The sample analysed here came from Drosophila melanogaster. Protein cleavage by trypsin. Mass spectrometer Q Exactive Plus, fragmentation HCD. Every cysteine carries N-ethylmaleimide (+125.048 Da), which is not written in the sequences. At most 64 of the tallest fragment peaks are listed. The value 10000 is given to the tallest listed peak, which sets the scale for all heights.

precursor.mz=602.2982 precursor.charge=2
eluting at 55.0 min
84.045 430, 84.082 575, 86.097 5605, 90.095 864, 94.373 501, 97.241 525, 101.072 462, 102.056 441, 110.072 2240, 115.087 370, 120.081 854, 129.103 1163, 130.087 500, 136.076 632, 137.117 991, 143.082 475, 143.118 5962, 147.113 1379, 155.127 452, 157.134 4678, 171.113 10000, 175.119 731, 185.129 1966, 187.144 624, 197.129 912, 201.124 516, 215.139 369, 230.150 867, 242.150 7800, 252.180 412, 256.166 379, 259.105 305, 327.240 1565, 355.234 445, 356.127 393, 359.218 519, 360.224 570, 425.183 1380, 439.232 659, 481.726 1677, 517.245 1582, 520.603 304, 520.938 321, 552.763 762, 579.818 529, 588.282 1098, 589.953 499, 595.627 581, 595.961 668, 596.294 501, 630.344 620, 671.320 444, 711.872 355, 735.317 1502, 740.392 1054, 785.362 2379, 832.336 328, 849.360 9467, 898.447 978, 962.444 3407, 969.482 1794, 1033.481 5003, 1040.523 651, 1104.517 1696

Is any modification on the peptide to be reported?
Yes. On the peptide: oxidation on M6.

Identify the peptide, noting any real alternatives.
1) VAAINM(ox)CGGVK, probability 99%

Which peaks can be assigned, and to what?
imm K-NH3 at 84.082; imm L/I at 86.097; AA-CO internal at 115.087; y1-H2O at 129.103; y1-NH3 at 130.087; AA internal at 143.082; a2 at 143.118; y1 at 147.113; AI-CO internal at 157.134; b2 at 171.113; AI internal at 185.129; b3 at 242.150; AAI internal at 256.166; a4 at 327.240; b4 at 355.234; y4 at 360.224; y7²⁺ at 425.183; y8²⁺ at 481.726; y9²⁺ at 517.245; y10²⁺ at 552.763; y5 at 588.282; y6-CH4SO at 671.320; y6 at 735.317; y7-CH4SO at 785.362; y7-NH3 at 832.336; y7 at 849.360; y8-CH4SO at 898.447; y8 at 962.444; y9-CH4SO at 969.482; y9 at 1033.481; y10-CH4SO at 1040.523; y10 at 1104.517

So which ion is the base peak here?
Identity of m/z 171.113: b2 - the first 2 residues (VA), charge 1+.

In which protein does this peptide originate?
EG:22E5.5 protein (EG:22E5.5, Q7K7B5), residues 554 to 564; it is shared, with other genes numbering 1.

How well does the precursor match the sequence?
The m/z calculates to 602.2967, so the error is +2.6 ppm.

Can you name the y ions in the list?
y1, y4, y5, y6, y7, y8, y9 and y10.